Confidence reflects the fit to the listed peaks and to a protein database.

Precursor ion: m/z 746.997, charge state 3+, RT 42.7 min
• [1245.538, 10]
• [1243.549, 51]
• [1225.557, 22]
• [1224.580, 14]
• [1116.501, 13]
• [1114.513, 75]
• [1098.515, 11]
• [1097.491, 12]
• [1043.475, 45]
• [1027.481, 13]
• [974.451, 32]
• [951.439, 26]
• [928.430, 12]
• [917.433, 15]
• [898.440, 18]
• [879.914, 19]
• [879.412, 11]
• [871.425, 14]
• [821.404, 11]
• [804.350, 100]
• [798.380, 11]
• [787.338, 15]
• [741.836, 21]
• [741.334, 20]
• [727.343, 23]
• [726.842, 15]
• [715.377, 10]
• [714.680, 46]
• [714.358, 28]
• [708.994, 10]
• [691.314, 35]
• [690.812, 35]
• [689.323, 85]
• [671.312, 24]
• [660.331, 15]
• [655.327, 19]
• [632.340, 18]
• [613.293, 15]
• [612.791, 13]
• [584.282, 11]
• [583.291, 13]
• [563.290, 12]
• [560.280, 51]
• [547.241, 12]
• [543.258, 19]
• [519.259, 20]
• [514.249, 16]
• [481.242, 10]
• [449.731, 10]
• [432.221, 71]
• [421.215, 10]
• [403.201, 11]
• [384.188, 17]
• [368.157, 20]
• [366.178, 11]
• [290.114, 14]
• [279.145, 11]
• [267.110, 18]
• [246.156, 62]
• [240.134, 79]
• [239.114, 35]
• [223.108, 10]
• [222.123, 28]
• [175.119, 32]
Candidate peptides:
1) [-17.0265]-QKGSYLTHEAS[+79.9663]GLDEQGEAR (0.99)
Monoisotopic mass: 2237.9590 Da | Bond coverage: 14 of 19 | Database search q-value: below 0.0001 | From protein: Cell adhesion molecule 4 (Cadm4, Q8R464) | Residues: 351-370 | Measured neutral mass: 2237.969 Da
Explained peaks: y1 (175.12); y2 (246.16); y4 (432.22); y5 (560.28); y6 (689.32); y7 (804.35); y8 (917.43); y9 (974.45); b2 (240.13); b4 (384.19); b6 (660.33); b8 (898.44); b8++ (449.73); b9 (1027.48); b9++ (514.25); b10 (1098.52); y5-NH3 (543.26); y6-H2O (671.31); y10-H3PO4 (1043.48); y11-H3PO4 (1114.51); y12-H3PO4 (1243.55); y13-H3PO4++ (690.81); y14-H3PO4++ (741.33); y16-H3PO4++ (879.41); y18-H3PO4++ (951.44); b2-H2O (222.12); b2-NH3 (223.11); b3-H2O (279.15); b4-H2O (366.18); b11-H3PO4++ (584.28); b12-H3PO4 (1224.58); b12-H3PO4++ (612.79); b14-H3PO4++ (726.84); a6 (632.34); internal TH (239.11); internal HE (267.11); internal THE (368.16); internal LTHE (481.24); b12-H3PO4++ isotope (613.29); y13-H3PO4++ isotope (691.31); b14-H3PO4++ isotope (727.34); y14-H3PO4++ isotope (741.84); y16-H3PO4++ isotope (879.91)

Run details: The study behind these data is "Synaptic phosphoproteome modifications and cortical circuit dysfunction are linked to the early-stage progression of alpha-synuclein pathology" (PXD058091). Biological source: Mus musculus. Recorded for this sample: strain: C57; material: sensorimotor cortex homogenate; treatment: monomeric alpha-synuclein (control); time: 3 months post-injection; extract: phosphopeptide enrichment (PolyMAC). Enzyme used for proteolysis: trypsin. The instrument in this experiment was Orbitrap Fusion Lumos; ions were fragmented by HCD.